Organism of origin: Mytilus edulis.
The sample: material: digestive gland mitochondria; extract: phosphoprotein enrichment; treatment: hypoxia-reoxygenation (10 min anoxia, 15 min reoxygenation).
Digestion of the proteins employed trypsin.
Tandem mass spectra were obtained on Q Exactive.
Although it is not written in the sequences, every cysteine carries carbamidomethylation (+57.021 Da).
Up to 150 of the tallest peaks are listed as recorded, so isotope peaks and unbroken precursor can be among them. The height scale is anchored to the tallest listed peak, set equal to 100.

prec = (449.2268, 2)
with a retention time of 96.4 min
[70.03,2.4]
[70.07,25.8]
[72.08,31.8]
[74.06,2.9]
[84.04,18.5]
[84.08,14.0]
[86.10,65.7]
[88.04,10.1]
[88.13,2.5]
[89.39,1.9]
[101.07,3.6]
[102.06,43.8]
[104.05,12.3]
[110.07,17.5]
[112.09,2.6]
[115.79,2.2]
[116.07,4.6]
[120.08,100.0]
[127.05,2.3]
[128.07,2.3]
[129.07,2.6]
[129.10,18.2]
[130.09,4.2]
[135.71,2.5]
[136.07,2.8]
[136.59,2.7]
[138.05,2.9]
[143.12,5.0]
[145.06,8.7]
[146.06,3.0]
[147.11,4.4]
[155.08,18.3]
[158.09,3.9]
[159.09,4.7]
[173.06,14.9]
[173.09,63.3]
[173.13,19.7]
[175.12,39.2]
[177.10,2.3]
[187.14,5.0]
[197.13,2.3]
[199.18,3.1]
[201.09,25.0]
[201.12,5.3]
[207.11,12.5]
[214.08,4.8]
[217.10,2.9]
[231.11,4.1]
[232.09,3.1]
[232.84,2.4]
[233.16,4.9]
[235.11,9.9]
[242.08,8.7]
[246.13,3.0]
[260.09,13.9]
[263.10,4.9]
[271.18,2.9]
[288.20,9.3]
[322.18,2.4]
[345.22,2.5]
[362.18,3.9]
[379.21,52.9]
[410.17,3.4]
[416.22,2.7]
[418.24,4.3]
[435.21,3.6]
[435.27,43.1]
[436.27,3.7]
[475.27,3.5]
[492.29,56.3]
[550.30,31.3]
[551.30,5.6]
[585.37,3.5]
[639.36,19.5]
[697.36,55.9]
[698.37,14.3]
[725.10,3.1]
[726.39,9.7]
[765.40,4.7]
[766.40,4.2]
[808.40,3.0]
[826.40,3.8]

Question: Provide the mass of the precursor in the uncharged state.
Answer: It comes to 896.439 Da, via (m/z − 1.00728) × 2.

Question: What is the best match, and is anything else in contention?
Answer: AEFDFLR
Probability correct: 99%

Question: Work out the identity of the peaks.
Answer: y(1) = 175.12, y(2) = 288.20, y(3) = 435.27, y(4) = 550.30, y(5) = 697.36, b(2) = 201.09, y(1)-NH3 = 158.09, y(2)-NH3 = 271.18, y(3)-NH3 = 418.24, y(6)-H2O = 808.40, a(2) = 173.09, FD-CO internal = 235.11, FD internal = 263.10, FDF internal = 410.17, E-H2O immonium = 84.04, L/I immonium = 86.10, D immonium = 88.04, E immonium = 102.06, R-NH3 immonium = 112.09, F immonium = 120.08, y(3) isotope = 436.27, y(4) isotope = 551.30, y(5) isotope = 698.37

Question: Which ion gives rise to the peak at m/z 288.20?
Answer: You are looking at y(2) at m/z 288.20, which corresponds to the last 2 residues (LR), charge 1+.